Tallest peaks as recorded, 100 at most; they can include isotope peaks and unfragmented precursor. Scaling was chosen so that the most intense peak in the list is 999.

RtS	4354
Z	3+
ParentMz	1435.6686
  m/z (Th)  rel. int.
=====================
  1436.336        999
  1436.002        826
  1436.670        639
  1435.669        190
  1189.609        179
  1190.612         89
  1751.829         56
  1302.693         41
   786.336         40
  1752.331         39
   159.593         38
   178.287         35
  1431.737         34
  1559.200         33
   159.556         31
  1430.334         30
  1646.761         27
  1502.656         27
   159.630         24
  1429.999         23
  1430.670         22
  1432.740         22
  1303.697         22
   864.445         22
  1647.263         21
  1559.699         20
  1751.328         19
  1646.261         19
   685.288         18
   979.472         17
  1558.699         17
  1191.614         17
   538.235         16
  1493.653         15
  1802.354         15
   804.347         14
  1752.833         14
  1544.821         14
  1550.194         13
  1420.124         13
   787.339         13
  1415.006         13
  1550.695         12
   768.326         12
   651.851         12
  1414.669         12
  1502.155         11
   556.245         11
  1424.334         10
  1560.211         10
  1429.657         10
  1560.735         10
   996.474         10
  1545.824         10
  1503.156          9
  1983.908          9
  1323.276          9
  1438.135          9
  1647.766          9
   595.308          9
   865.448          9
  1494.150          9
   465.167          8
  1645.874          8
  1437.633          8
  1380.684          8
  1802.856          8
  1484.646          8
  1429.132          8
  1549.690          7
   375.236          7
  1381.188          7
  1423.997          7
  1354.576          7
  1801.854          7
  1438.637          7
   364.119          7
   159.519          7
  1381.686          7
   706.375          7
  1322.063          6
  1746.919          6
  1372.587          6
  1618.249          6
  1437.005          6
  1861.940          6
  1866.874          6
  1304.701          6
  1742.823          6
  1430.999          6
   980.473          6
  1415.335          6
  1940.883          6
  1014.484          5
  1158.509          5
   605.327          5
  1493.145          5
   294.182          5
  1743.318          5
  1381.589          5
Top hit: EPISM(+15.99)ETPIGDDEDSHLGDFIEDTTLELPLDSATTESLR (very strong)
Mass error: +3.5 ppm
Share of listed intensity explained: 92%
Backbone bonds with an ion: 16 of 38
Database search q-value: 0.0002
Protein's organism: Escherichia coli
Precursor neutral mass: 4303.984 Da
Stretches of unproven order: E1-E6, P8-I9, G10-D14, S15-E22, P29-L30, S32-A33, T35-E36, S37-R39
Annotation: 364.119 = SM(+15.99)E internal | 375.236 = y_3 | 465.167 = SM(+15.99)ET internal | 556.245 = b_5-H2O | 595.308 = y_11++ | 605.327 = y_5 | 651.851 = y_12++ | 685.288 = b_6-H2O | 706.375 = y_6 | 786.336 = b_7-H2O | 787.339 = b_7-H2O M+1 | 804.347 = b_7 | 864.445 = y_8 | 865.448 = y_8 M+1 | 979.472 = y_9 | 980.473 = y_9 M+1 | 996.474 = b_9-H2O | 1014.484 = b_9 | 1189.609 = y_11 | 1190.612 = y_11 M+1 | 1191.614 = y_11 M+2 | 1302.693 = y_12 | 1303.697 = y_12 M+1 | 1304.701 = y_12 M+2 | 1380.684 = y_25++ | 1381.188 = y_25++ M+1 | 1381.686 = y_25++ M+2 | 1429.657 = precursor-H2O+++ | 1429.999 = precursor-H2O+++ M+1 | 1430.334 = precursor-H2O+++ M+2 | 1430.670 = precursor-H2O+++ M+3 | 1431.737 = y_13 | 1432.740 = y_13 M+1 | 1435.669 = precursor+++ | 1436.002 = precursor+++ M+1 | 1436.336 = precursor+++ M+2 | 1436.670 = precursor+++ M+3 | 1437.633 = b_26++ | 1438.135 = b_26++ M+1 | 1438.637 = b_26++ M+2 | 1493.145 = b_27-H2O++ | 1493.653 = b_27-H2O++ M+1 | 1494.150 = b_27-H2O++ M+2 | 1502.155 = b_27++ | 1502.656 = b_27++ M+1 | 1503.156 = b_27++ M+2 | 1544.821 = y_14 | 1545.824 = y_14 M+1 | 1549.690 = b_28-H2O++ | 1550.194 = b_28-H2O++ M+1 | 1550.695 = b_28-H2O++ M+2 | 1558.699 = b_28++ | 1559.200 = b_28++ M+1 | 1559.699 = b_28++ M+2 | 1560.211 = b_28++ M+3 | 1645.874 = y_15 | 1646.261 = y_30++ | 1646.761 = y_30++ M+1 | 1647.263 = y_30++ M+2 | 1647.766 = y_30++ M+3 | 1742.823 = y_32-NH3++ | 1743.318 = y_32-NH3++ M+1 | 1746.919 = y_16 | 1751.328 = y_32++ | 1751.829 = y_32++ M+1 | 1752.331 = y_32++ M+2 | 1752.833 = y_32++ M+3 | 1801.854 = y_33++ | 1802.354 = y_33++ M+1 | 1802.856 = y_33++ M+2 | 1861.940 = y_17

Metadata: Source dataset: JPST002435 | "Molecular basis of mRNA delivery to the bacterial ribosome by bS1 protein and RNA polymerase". Source organism: Escherichia coli. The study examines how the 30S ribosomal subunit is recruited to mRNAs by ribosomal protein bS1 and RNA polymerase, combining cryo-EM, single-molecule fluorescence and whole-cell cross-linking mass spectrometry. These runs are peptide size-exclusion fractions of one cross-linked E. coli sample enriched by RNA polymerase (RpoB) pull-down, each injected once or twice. Experimental condition: fraction: peptide SEC fraction 6. The protein sample was treated with trypsin for digestion. MS instrument: Orbitrap Fusion Lumos | fragmentation: HCD.